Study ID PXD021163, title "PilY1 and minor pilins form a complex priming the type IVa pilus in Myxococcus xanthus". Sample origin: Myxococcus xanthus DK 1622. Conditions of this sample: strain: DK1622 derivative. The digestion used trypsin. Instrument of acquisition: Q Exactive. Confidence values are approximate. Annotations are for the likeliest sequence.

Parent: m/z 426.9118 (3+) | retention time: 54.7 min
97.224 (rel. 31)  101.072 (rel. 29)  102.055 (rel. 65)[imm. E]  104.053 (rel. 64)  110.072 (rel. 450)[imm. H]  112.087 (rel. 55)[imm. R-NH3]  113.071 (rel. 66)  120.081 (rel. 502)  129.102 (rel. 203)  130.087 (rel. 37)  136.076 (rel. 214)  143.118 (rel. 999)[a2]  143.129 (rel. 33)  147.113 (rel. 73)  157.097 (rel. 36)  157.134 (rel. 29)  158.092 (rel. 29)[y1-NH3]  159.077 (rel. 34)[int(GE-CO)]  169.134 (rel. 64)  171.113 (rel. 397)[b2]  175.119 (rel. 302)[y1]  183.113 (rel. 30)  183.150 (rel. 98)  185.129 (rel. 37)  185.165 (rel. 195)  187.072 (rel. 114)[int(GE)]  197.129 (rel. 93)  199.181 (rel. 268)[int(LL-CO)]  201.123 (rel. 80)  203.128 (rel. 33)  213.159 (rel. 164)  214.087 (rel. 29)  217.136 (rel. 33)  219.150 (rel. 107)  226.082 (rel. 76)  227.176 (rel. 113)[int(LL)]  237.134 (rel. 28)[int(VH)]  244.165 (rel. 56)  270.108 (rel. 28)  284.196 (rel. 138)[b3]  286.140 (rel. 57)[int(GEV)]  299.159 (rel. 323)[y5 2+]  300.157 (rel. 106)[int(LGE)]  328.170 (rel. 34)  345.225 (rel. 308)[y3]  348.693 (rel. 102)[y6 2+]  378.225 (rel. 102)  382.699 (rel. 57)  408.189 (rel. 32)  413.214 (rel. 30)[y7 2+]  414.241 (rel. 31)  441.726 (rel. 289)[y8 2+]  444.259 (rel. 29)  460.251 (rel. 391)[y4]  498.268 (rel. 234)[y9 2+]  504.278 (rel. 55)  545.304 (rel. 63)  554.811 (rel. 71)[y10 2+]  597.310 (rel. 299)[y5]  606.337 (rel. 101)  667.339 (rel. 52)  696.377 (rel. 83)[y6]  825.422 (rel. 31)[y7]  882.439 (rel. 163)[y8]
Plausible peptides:
1) GLLLGEVHDGIR, high, 99%
Modified residues: none; Calculated mass: 1277.7092 Da; Precursor error: +3.4 ppm; Backbone bonds with an ion: 9 of 11; Neutral mass: 1277.714 Da; Residues whose order the peaks leave open: G1-L2, G10-I11